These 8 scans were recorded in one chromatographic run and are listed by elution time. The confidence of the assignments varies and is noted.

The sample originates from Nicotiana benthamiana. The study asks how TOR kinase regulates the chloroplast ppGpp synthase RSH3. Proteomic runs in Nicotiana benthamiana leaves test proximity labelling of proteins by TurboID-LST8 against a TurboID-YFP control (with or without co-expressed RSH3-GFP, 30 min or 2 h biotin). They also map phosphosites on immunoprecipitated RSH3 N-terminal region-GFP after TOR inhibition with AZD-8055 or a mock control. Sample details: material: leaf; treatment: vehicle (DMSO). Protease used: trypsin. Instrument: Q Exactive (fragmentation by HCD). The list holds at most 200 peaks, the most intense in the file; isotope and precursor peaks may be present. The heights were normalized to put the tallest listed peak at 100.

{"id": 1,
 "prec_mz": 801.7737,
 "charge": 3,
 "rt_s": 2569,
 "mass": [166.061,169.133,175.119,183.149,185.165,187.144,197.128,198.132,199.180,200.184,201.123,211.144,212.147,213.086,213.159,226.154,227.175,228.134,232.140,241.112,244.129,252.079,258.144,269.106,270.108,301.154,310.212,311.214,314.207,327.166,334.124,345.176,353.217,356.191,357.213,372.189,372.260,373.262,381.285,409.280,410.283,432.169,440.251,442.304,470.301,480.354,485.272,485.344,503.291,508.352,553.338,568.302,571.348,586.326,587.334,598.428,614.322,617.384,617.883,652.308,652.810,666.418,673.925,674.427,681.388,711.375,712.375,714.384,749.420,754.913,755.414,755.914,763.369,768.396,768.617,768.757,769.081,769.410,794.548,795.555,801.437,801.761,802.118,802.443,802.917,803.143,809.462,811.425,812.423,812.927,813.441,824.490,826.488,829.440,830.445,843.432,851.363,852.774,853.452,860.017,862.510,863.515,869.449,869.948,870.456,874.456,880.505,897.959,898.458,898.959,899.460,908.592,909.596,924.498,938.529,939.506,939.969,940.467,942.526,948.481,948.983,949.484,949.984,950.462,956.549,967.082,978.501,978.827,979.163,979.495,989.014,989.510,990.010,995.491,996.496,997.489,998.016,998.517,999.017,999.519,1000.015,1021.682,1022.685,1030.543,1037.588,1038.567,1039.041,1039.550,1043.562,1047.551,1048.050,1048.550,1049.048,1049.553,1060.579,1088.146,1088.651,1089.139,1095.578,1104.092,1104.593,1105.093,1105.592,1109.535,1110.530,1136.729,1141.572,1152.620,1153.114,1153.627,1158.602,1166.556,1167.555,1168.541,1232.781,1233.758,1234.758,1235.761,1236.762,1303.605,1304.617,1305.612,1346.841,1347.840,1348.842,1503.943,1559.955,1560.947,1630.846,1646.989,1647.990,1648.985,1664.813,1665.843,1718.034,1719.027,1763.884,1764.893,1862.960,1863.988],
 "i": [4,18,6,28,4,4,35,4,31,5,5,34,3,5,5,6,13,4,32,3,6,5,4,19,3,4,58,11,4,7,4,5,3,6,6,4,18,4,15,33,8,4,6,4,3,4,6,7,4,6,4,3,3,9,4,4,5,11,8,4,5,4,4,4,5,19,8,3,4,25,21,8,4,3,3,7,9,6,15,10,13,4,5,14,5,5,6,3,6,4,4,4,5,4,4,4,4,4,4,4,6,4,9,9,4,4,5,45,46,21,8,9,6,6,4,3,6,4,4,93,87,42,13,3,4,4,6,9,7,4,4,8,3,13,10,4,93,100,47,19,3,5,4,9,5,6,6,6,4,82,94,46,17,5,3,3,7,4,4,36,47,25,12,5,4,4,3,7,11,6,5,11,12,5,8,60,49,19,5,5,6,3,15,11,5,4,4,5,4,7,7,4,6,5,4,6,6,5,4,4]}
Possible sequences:
1. VPIVVTGNDFSTLYAPLIRDGR | 75%
2. anything else | 25%
Measured neutral mass: 2402.299 Da
Explained peaks: 175.119 -> y1; 232.140 -> y2; 826.488 -> y7; 1060.579 -> y9; 754.913 -> y13++; 812.423 -> y14++; 869.449 -> y15++; 897.959 -> y16++; 948.481 -> y17++; 998.016 -> y18++; 1047.551 -> y19++; 1104.092 -> y20++; 1152.620 -> y21++; 197.128 -> b2; 310.212 -> b3; 409.280 -> b4; 508.352 -> b5; 666.418 -> b7; 809.462 -> y7-NH3; 880.505 -> y8-NH3; 1043.562 -> y9-NH3; 939.969 -> y17-NH3++; 989.014 -> y18-H2O++; 989.510 -> y18-NH3++; 1039.041 -> y19-NH3++; 1095.578 -> y20-NH3++; 169.133 -> a2; 381.285 -> a4; 480.354 -> a5; 183.149 -> PI-CO internal; 185.165 -> IV-CO internal; 199.180 -> LI-CO internal; 201.123 -> VT internal; 211.144 -> PI internal; 213.159 -> IV internal; 227.175 -> LI internal; 258.144 -> VTG internal; 357.213 -> VVTG internal; 372.189 -> VTGN internal; 198.132 -> b2 isotope; 200.184 -> LI-CO internal isotope; 212.147 -> PI internal isotope; 311.214 -> b3 isotope; 410.283 -> b4 isotope; 755.414 -> y13++ isotope; 755.914 -> y13++ 2nd isotope; 812.927 -> y14++ isotope; 869.948 -> y15++ isotope; 870.456 -> y15++ 2nd isotope; 898.458 -> y16++ isotope; 898.959 -> y16++ 2nd isotope; 899.460 -> y16++ 3rd isotope; 940.467 -> y17-NH3++ isotope; 948.983 -> y17++ isotope; 949.484 -> y17++ 2nd isotope; 949.984 -> y17++ 3rd isotope; 990.010 -> y18-NH3++ isotope; 998.517 -> y18++ isotope; 999.017 -> y18++ 2nd isotope; 999.519 -> y18++ 3rd isotope; 1039.550 -> y19-NH3++ isotope; 1048.050 -> y19++ isotope; 1048.550 -> y19++ 2nd isotope; 1049.048 -> y19++ 3rd isotope; 1104.593 -> y20++ isotope; 1105.093 -> y20++ 2nd isotope; 1105.592 -> y20++ 3rd isotope; 1153.114 -> y21++ isotope

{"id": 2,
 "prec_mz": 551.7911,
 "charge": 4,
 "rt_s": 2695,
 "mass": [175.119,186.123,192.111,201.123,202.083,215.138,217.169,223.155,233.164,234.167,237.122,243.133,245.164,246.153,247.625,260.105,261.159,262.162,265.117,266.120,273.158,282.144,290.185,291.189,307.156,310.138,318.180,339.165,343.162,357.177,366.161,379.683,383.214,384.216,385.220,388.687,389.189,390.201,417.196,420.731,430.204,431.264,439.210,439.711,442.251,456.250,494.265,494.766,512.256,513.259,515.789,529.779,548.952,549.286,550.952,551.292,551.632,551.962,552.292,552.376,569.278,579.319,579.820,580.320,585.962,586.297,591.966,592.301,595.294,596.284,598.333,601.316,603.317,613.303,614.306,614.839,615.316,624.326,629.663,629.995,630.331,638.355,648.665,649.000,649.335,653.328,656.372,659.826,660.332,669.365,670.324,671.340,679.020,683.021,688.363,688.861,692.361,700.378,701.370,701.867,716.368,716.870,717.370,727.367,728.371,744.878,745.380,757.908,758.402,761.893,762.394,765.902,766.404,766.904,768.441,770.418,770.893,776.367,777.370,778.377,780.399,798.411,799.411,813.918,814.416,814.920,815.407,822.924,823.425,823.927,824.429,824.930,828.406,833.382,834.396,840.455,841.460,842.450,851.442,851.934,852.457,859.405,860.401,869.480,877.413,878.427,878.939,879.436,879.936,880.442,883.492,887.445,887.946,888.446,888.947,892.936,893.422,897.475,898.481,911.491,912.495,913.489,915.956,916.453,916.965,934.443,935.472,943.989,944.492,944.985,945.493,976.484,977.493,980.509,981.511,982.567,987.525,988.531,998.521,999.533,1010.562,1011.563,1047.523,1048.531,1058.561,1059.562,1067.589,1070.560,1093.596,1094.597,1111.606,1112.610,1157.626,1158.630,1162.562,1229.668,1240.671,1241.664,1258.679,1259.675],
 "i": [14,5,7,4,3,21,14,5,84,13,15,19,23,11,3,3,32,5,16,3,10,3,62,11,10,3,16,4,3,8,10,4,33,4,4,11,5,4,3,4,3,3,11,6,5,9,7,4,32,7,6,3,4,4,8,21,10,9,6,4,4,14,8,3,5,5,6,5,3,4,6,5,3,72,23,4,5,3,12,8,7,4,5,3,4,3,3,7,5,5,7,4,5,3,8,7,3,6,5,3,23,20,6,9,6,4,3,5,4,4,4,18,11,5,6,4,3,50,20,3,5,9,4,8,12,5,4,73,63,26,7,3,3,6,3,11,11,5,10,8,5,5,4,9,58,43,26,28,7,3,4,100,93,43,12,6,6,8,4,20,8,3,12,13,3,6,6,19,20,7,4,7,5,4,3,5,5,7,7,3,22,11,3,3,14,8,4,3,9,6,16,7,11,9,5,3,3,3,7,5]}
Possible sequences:
1. (cam)-IFLENVIRDAVTYTEHAR | 55%
2. anything else | 45%
Measured neutral mass: 2203.135 Da
Explained peaks: 175.119 -> y1; 246.153 -> y2; 383.214 -> y3; 192.111 -> y3++; 512.256 -> y4; 613.303 -> y5; 307.156 -> y5++; 776.367 -> y6; 388.687 -> y6++; 877.413 -> y7; 439.210 -> y7++; 976.484 -> y8; 1047.523 -> y9; 659.826 -> y11++; 716.368 -> y12++; 765.902 -> y13++; 822.924 -> y14++; 548.952 -> y14+++; 887.445 -> y15++; 591.966 -> y15+++; 943.989 -> y16++; 629.663 -> y16+++; 318.180 -> b2; 431.264 -> b3; 1157.626 -> b9; 579.319 -> b9++; 614.839 -> b10++; 247.625 -> y4-H2O++; 595.294 -> y5-H2O; 379.683 -> y6-H2O++; 859.405 -> y7-H2O; 430.204 -> y7-H2O++; 813.918 -> y14-H2O++; 814.416 -> y14-NH3++; 878.939 -> y15-NH3++; 935.472 -> y16-NH3++; 869.480 -> b7-NH3; 290.185 -> a2; 201.123 -> VT internal; 215.138 -> LE-CO internal; 233.164 -> FL-CO internal; 237.122 -> TY-CO internal; 243.133 -> LE internal; 261.159 -> FL internal; 265.117 -> TY internal; 339.165 -> LEN-H2O internal; 343.162 -> ENV internal; 357.177 -> LEN internal; 385.220 -> IRD internal; 390.201 -> FLE internal; 234.167 -> FL-CO internal isotope; 262.162 -> FL internal isotope; 266.120 -> TY internal isotope; 291.189 -> a2 isotope; 384.216 -> y3 isotope; 389.189 -> y6++ isotope; 439.711 -> y7++ isotope; 513.259 -> y4 isotope; 549.286 -> y14+++ isotope; 579.820 -> b9++ isotope; 580.320 -> b9++ 2nd isotope; 592.301 -> y15+++ isotope; 614.306 -> y5 isotope; 629.995 -> y16+++ isotope; 630.331 -> y16+++ 2nd isotope; 660.332 -> y11++ isotope; 716.870 -> y12++ isotope; 717.370 -> y12++ 2nd isotope; 766.404 -> y13++ isotope; 766.904 -> y13++ 2nd isotope; 777.370 -> y6 isotope; 778.377 -> y6 2nd isotope; 814.920 -> y14-NH3++ isotope; 823.425 -> y14++ isotope; 823.927 -> y14++ 2nd isotope; 824.429 -> y14++ 3rd isotope; 860.401 -> y7-H2O isotope; 879.436 -> y15-NH3++ isotope; 879.936 -> y15-NH3++ 2nd isotope; 880.442 -> y15-NH3++ 3rd isotope; 887.946 -> y15++ isotope; 888.446 -> y15++ 2nd isotope; 888.947 -> y15++ 3rd isotope; 944.492 -> y16++ isotope; 977.493 -> y8 isotope; 1048.531 -> y9 isotope; 1158.630 -> b9 isotope

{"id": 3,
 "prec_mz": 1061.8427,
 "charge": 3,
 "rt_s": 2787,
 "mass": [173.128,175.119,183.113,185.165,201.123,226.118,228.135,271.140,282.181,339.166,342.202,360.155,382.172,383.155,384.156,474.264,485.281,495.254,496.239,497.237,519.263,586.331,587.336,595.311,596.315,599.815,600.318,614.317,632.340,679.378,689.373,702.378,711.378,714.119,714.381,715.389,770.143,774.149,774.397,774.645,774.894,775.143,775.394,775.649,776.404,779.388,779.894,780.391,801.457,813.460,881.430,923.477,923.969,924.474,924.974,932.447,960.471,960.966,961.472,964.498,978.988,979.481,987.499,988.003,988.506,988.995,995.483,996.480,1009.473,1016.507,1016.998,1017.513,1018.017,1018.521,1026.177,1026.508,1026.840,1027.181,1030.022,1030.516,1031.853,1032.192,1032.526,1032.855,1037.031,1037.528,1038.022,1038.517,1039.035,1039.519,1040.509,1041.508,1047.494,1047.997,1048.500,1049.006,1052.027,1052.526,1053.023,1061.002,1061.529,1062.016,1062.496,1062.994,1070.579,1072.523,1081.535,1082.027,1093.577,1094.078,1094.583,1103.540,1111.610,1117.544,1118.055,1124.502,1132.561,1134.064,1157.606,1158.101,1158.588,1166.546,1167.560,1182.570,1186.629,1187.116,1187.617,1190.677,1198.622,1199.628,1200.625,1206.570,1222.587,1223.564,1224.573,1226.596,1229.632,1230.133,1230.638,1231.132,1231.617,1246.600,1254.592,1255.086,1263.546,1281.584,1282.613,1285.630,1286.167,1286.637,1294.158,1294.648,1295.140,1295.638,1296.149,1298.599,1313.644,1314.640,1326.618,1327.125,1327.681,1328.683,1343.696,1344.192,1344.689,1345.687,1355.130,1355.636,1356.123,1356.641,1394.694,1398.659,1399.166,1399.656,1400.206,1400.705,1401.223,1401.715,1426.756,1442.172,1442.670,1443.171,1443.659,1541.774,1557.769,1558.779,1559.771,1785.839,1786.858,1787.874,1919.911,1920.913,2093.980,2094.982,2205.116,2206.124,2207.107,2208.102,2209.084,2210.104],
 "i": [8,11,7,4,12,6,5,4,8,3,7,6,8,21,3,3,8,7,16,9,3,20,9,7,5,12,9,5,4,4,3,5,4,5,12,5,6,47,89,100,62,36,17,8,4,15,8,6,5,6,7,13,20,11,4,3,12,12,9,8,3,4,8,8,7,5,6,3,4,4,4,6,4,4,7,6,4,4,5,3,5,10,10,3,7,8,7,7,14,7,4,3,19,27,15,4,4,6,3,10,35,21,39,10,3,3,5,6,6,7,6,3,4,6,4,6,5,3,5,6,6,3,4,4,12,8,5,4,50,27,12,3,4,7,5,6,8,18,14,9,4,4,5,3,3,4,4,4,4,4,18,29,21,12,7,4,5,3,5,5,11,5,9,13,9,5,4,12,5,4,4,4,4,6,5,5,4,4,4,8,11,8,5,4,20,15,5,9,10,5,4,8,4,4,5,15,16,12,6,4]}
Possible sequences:
1. LDIMFNNAGIPGNLDFNIVDSDNENFKR isolated at M+1 | 40%
2. LDIMFN(deam)NAGIPGNLDFNIVDSDNENFKR | 25%
3. LDIMFNN(deam)AGIPGNLDFNIVDSDNENFKR | 20%
4. anything else | 15%
A deamidated peptide is hard to tell from a heavier isotope of the unmodified one.
Measured neutral mass: 3182.506 Da (M+1 peak)
Explained peaks for the leading candidate: 175.119 -> y1; 1009.473 -> y8; 1124.502 -> y9; 1223.564 -> y10; 2093.980 -> y18; 1047.494 -> y18++; 1132.561 -> y20++; 1355.636 -> y24++; 342.202 -> b3; 496.239 -> y8-H2O++; 1072.523 -> b10-NH3; 1226.596 -> b12-NH3; 201.123 -> a2; 1047.997 -> y18++ isotope; 1048.500 -> y18++ 2nd isotope; 1049.006 -> y18++ 3rd isotope; 1224.573 -> y10 isotope; 2094.982 -> y18 isotope

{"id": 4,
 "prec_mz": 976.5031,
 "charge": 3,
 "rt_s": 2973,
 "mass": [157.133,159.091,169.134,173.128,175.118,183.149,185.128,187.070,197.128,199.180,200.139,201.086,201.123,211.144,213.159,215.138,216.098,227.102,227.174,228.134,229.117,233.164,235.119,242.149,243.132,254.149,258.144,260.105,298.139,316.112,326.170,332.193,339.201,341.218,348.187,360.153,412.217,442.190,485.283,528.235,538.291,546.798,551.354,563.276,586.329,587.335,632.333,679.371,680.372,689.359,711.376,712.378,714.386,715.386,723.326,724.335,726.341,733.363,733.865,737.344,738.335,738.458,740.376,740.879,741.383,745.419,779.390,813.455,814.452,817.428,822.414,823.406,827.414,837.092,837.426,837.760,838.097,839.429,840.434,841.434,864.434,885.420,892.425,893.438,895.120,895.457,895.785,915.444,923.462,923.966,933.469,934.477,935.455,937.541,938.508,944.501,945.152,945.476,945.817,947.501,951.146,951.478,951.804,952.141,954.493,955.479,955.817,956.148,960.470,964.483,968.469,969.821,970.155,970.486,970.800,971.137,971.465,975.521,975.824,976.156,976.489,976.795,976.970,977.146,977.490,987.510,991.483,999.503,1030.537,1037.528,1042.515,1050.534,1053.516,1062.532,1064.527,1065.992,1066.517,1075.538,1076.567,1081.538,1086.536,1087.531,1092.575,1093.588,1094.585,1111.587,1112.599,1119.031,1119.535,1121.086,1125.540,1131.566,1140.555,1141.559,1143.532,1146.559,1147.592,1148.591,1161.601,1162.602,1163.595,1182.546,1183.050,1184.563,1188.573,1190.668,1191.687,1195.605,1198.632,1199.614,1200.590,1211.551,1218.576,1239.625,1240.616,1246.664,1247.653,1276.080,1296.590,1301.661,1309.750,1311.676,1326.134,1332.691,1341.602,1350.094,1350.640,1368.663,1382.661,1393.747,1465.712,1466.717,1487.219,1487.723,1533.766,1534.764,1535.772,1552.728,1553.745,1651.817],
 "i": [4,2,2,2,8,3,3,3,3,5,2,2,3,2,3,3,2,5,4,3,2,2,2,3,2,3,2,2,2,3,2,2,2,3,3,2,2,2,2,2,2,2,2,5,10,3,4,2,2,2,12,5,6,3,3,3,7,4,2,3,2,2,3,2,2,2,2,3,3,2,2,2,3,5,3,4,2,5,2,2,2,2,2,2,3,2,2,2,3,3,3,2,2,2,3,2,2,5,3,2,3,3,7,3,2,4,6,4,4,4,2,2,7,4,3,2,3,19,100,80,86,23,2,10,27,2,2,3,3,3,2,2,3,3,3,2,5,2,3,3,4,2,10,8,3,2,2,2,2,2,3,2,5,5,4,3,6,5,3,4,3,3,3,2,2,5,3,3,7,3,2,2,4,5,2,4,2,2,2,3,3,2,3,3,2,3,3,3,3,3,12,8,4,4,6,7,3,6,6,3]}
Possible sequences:
1. ALSSAYMPIGAVLVSPEVSDVIYSQSNK isolated at M+2 | 99%
Cleavages seen: 16 of 27 | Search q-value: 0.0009 | Measured neutral mass: 2926.487 Da (M+2 peak)
Explained peaks: 348.187 -> y3; 563.276 -> y5; 726.341 -> y6; 839.429 -> y7; 938.508 -> y8; 1053.516 -> y9; 1140.555 -> y10; 1239.625 -> y11; 1368.663 -> y12; 1465.712 -> y13; 733.363 -> y13++; 1552.728 -> y14; 1651.817 -> y15; 185.128 -> b2; 991.483 -> b10; 1062.532 -> b11; 1161.601 -> b12; 822.414 -> y7-NH3; 1350.640 -> y12-H2O; 1534.764 -> y14-H2O; 987.510 -> y19-H2O++; 1092.575 -> y21-H2O++; 254.149 -> b3-H2O; 412.217 -> b5-H2O; 157.133 -> a2; 969.821 -> p-H2O+++; 970.155 -> p-NH3+++; 228.134 -> GAV internal; 242.149 -> IGA internal; 326.170 -> PEV internal; 339.201 -> PIGA internal; 341.218 -> IGAV internal; 551.354 -> PIGAVL internal; 733.865 -> y13++ isotope; 840.434 -> y7 isotope; 841.434 -> y7 2nd isotope; 970.486 -> p-NH3+++ isotope; 1141.559 -> y10 isotope; 1162.602 -> b12 isotope; 1163.595 -> b12 2nd isotope; 1466.717 -> y13 isotope; 1535.772 -> y14-H2O isotope

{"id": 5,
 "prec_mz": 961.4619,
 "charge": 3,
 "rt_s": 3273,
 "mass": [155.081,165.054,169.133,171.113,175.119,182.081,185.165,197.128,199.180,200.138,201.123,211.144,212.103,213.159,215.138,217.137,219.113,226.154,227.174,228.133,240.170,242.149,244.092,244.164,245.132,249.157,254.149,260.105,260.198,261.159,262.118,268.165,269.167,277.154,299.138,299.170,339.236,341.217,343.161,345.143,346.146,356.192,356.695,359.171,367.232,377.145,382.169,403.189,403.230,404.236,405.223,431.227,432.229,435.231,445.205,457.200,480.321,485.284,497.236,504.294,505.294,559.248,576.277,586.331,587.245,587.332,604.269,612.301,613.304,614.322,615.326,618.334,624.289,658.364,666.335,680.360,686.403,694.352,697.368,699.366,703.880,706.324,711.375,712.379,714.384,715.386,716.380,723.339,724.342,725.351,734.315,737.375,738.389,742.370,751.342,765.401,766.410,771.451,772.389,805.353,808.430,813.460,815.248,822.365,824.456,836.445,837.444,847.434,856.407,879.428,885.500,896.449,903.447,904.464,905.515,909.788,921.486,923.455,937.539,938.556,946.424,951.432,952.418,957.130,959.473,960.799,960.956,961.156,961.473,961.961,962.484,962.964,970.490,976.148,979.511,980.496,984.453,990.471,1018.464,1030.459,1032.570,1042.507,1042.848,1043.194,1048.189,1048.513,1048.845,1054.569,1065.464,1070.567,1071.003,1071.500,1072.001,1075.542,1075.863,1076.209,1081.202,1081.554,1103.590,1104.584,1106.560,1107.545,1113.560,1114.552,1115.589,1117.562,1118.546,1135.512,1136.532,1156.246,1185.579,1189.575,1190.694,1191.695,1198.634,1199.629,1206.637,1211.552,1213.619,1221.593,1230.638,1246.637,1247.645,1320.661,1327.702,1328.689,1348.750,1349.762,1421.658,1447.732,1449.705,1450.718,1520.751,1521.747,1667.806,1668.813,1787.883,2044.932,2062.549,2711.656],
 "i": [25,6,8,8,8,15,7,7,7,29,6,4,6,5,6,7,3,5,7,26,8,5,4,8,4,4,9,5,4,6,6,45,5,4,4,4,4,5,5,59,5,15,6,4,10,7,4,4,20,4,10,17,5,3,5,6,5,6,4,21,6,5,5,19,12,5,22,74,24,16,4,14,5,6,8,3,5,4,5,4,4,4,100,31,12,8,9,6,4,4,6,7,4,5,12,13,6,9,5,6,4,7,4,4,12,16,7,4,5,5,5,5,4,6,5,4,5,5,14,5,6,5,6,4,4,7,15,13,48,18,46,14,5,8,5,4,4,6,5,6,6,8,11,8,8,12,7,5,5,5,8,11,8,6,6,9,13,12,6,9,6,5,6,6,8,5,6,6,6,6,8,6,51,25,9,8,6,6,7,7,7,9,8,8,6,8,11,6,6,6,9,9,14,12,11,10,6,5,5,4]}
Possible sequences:
1. NIDNFFAENEQLAFNPGHIVPGLYY | 90%
Cleavages seen: 15 of 24 | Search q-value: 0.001 | Measured neutral mass: 2881.364 Da | Peptide ends: one end was not made by the enzyme
Explained peaks: 182.081 -> y1; 345.143 -> y2; 612.301 -> y5; 711.375 -> y6; 824.456 -> y7; 1115.589 -> y10; 1447.732 -> y13; 228.133 -> b2; 343.161 -> b3; 457.200 -> b4; 604.269 -> b5; 751.342 -> b6; 822.365 -> b7; 951.432 -> b8; 1065.464 -> b9; 497.236 -> y4-H2O; 772.389 -> y14-NH3++; 587.245 -> b5-NH3; 734.315 -> b6-NH3; 805.353 -> b7-NH3; 200.138 -> a2; 576.277 -> a5; 723.339 -> a6; 254.149 -> VPG internal; 268.165 -> PGL internal; 359.171 -> FNP internal; 367.232 -> IVPG internal; 377.145 -> DNF internal; 405.223 -> PGHI internal; 431.227 -> PGLY internal; 504.294 -> PGHIV internal; 269.167 -> PGL internal isotope; 346.146 -> y2 isotope; 432.229 -> PGLY internal isotope; 505.294 -> PGHIV internal isotope; 613.304 -> y5 isotope; 712.379 -> y6 isotope; 724.342 -> a6 isotope

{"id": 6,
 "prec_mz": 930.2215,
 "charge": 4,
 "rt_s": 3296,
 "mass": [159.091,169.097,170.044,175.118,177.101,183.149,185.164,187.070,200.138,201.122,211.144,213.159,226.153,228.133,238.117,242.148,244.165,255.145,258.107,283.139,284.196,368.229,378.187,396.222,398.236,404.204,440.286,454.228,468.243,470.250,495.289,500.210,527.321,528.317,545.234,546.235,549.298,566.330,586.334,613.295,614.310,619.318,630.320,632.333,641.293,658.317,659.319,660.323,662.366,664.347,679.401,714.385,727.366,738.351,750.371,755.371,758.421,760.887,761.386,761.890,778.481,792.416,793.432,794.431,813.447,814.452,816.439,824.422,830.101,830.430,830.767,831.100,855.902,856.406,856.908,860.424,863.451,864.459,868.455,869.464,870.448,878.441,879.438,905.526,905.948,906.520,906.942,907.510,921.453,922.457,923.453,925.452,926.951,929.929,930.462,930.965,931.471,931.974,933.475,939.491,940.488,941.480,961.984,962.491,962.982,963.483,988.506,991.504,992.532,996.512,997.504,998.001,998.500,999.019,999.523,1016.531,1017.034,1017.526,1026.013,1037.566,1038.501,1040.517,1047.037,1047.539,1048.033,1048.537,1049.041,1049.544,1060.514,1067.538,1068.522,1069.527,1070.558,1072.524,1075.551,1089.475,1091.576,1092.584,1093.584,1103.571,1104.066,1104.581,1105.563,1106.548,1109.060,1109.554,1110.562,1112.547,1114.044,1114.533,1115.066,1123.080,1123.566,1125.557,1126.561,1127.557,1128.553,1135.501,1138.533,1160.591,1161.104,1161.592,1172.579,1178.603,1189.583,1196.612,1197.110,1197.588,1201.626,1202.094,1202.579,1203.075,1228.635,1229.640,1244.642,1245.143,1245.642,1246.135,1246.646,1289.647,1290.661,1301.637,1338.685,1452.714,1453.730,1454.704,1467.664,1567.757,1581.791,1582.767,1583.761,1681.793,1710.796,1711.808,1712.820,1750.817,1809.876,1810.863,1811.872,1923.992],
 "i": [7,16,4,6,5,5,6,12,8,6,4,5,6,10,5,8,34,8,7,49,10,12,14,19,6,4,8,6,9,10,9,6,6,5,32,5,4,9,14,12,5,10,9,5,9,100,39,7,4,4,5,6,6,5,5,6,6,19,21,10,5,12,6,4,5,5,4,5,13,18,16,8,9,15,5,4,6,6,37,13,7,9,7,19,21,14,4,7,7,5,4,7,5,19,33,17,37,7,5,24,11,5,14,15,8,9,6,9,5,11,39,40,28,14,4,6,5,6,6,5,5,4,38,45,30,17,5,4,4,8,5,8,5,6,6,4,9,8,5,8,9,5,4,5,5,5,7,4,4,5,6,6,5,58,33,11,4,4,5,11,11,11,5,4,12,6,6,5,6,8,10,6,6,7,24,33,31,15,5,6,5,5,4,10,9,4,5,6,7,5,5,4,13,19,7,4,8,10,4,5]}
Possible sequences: no confident match
Measured neutral mass: 3716.857 Da

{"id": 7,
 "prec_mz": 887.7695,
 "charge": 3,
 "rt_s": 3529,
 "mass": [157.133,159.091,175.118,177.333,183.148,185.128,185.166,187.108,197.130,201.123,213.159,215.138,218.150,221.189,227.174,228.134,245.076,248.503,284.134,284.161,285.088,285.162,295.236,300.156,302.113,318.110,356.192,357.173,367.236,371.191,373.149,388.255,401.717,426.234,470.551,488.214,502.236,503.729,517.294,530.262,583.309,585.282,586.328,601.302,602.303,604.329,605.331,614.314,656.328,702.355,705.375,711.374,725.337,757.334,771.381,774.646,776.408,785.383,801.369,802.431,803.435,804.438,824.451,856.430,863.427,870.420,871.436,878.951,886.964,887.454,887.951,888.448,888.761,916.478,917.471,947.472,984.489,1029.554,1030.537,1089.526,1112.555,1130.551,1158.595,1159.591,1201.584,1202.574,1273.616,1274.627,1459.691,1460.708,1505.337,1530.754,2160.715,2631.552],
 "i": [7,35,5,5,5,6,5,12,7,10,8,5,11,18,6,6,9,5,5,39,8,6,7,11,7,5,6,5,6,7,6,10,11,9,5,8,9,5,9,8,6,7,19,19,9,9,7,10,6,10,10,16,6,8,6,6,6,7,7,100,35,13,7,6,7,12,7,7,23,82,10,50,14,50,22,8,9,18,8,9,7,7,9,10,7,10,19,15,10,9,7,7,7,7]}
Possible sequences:
1. LADAMVTWIEAWDELNPTSEGLAK isolated at M+1 | 99%
Cleavages seen: 18 of 23 | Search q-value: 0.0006 | Measured neutral mass: 2660.287 Da (M+1 peak)
Explained peaks: 218.150 -> y2; 388.255 -> y4; 517.294 -> y5; 604.329 -> y6; 705.375 -> y7; 802.431 -> y8; 401.717 -> y8++; 916.478 -> y9; 1029.554 -> y10; 1158.595 -> y11; 1273.616 -> y12; 1459.691 -> y13; 1530.754 -> y14; 185.128 -> b2; 300.156 -> b3; 371.191 -> b4; 502.236 -> b5; 601.302 -> b6; 702.355 -> b7; 1130.551 -> b10; 1201.584 -> b11; 201.123 -> y2-NH3; 586.328 -> y6-H2O; 870.420 -> b8-H2O; 1112.555 -> b10-H2O; 157.133 -> a2; 228.134 -> LN internal; 245.076 -> DE internal; 302.113 -> WD internal; 318.110 -> DAM internal; 373.149 -> AWD internal; 426.234 -> LNPT internal; 530.262 -> TWIE internal; 585.282 -> PTSEGL internal; 159.091 -> W immonium; 602.303 -> b6 isotope; 605.331 -> y6 isotope; 803.435 -> y8 isotope; 804.438 -> y8 2nd isotope; 1159.591 -> y11 isotope; 1274.627 -> y12 isotope

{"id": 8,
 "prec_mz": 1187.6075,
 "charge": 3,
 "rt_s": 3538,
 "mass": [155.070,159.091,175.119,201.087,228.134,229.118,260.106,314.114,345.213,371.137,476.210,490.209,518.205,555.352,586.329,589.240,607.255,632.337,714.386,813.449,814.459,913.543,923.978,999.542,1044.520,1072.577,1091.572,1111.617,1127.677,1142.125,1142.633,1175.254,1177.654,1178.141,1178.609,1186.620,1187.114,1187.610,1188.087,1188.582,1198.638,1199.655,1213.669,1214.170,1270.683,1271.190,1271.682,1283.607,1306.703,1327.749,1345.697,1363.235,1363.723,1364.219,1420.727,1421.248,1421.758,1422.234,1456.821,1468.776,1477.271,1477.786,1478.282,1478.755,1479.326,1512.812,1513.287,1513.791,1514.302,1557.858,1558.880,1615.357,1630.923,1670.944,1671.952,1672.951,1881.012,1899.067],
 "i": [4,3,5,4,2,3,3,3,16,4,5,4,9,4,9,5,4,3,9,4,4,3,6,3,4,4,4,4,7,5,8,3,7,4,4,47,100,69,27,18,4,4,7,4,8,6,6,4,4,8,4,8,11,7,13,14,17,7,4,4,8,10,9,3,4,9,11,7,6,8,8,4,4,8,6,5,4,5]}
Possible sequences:
1. EAMGFALDNADAAGEVVEVLTESLTLKETPIPTK isolated at M+1 | 90%
Cleavages seen: 16 of 33 | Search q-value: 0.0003 | Measured neutral mass: 3559.801 Da (M+1 peak)
Explained peaks: 345.213 -> y3; 555.352 -> y5; 913.543 -> y8; 1127.677 -> y10; 1456.821 -> y13; 1557.858 -> y14; 1670.944 -> y15; 1899.067 -> y17; 1142.125 -> y21++; 1177.654 -> y22++; 1270.683 -> y24++; 1363.235 -> y26++; 1420.727 -> y27++; 1477.271 -> y28++; 1512.812 -> y29++; 201.087 -> b2; 607.255 -> b6; 1468.776 -> y28-NH3++; 314.114 -> b3-H2O; 371.137 -> b4-H2O; 518.205 -> b5-H2O; 589.240 -> b6-H2O; 229.118 -> LD internal; 260.106 -> AMG internal; 1142.633 -> y21++ isotope; 1271.190 -> y24++ isotope; 1271.682 -> y24++ 2nd isotope; 1671.952 -> y15 isotope; 1672.951 -> y15 2nd isotope